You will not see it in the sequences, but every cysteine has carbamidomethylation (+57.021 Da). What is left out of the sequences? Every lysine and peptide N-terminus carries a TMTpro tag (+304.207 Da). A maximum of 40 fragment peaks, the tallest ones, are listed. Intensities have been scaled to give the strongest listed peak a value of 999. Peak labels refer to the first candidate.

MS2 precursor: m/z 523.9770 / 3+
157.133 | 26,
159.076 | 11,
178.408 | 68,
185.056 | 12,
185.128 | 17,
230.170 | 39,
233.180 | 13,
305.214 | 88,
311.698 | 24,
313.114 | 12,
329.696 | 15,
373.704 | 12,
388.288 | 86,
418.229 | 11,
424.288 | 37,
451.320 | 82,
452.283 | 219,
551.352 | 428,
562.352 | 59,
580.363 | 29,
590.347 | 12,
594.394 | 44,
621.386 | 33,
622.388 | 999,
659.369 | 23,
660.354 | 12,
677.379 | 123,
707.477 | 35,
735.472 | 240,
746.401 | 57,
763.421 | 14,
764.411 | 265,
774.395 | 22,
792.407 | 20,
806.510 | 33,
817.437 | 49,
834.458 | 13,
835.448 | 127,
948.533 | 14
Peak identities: 157.133 internal-AL-CO; 159.076 internal-AS; 185.056 internal-SN(-nh3); 185.128 internal-AL; 305.214 whole tag; 373.704 y4-H2O++; 418.229 y5++; 424.288 a1; 451.320 y1; 452.283 b1; 551.352 b2; 562.352 y2-H2O; 580.363 y2; 594.394 a3; 622.388 b3; 659.369 y3-H2O; 660.354 y3-NH3; 677.379 y3; 707.477 a4; 735.472 b4; 746.401 y4-H2O; 764.411 y4; 806.510 b5; 817.437 y5-H2O; 835.448 y5; 948.533 y6
Putative peptide: FVALASN(-nh3)EK [75%]; else anything else [25%]
Measured neutral mass: 1568.909 Da

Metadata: Sample from Homo sapiens. The peptides result from digestion with trypsin. Run on Orbitrap Fusion Lumos, fragmented with HCD.